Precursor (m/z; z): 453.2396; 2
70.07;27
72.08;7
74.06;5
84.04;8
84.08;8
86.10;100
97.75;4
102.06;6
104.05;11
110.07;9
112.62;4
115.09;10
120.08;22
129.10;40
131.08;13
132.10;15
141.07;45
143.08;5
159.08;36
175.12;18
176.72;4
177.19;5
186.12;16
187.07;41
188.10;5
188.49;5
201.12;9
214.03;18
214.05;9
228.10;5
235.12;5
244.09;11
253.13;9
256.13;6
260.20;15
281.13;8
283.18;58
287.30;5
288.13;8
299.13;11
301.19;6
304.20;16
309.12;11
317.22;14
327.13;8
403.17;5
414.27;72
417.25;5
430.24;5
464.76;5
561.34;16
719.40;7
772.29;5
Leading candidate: ADGTFPGKI
Conf.: confident, 99%
Modified residues: none; Molecular formula: C41H64N10O13; Calculated mass: 904.4654 Da; Precursor mass error: -0.9 ppm; Bond coverage: 7 of 8; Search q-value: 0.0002; Protein match: Cytochrome c oxidase subunit (LOC100390127, F7DXQ1); Observed mass: 904.465 Da; Order taken from the database: A1-D2
Peaks accounted for:
70.07;27 = immonium P
72.08;7 = unassigned
74.06;5 = immonium T
84.04;8 = unassigned
84.08;8 = immonium K-NH3
86.10;100 = immonium L/I
97.75;4 = unassigned
102.06;6 = unassigned
104.05;11 = unassigned
110.07;9 = unassigned
112.62;4 = unassigned
115.09;10 = unassigned
120.08;22 = immonium F
129.10;40 = unassigned
131.08;13 = unassigned
132.10;15 = y1+
141.07;45 = unassigned
143.08;5 = unassigned
159.08;36 = a2+
175.12;18 = unassigned
176.72;4 = unassigned
177.19;5 = unassigned
186.12;16 = internal GK
187.07;41 = b2+
188.10;5 = unassigned
188.49;5 = unassigned
201.12;9 = unassigned
214.03;18 = unassigned
214.05;9 = unassigned
228.10;5 = unassigned
235.12;5 = unassigned
244.09;11 = b3+
253.13;9 = unassigned
256.13;6 = unassigned
260.20;15 = y2+
281.13;8 = unassigned
283.18;58 = internal PGK
287.30;5 = unassigned
288.13;8 = unassigned
299.13;11 = unassigned
301.19;6 = unassigned
304.20;16 = unassigned
309.12;11 = unassigned
317.22;14 = y3+
327.13;8 = b4-H2O+
403.17;5 = unassigned
414.27;72 = y4+
417.25;5 = unassigned
430.24;5 = internal FPGK
464.76;5 = unassigned
561.34;16 = y5+
719.40;7 = y7+
772.29;5 = unassigned

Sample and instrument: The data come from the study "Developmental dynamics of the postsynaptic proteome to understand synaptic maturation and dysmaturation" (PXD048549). Species in the dataset: Callithrix jacchus and Mus musculus. The study tracks how the protein composition of the postsynaptic density changes during brain development in mice (2 to 12 weeks) and common marmosets (0 to 24 months) using label-free proteomics of purified postsynaptic density fractions. This dataset holds a single marmoset brain run, so it supports no within-dataset comparison. The sample: health: normal; time: adult; extract: postsynaptic density fraction. Cleaved with trypsin. Instrument: Q Exactive HF-X; fragmentation: HCD.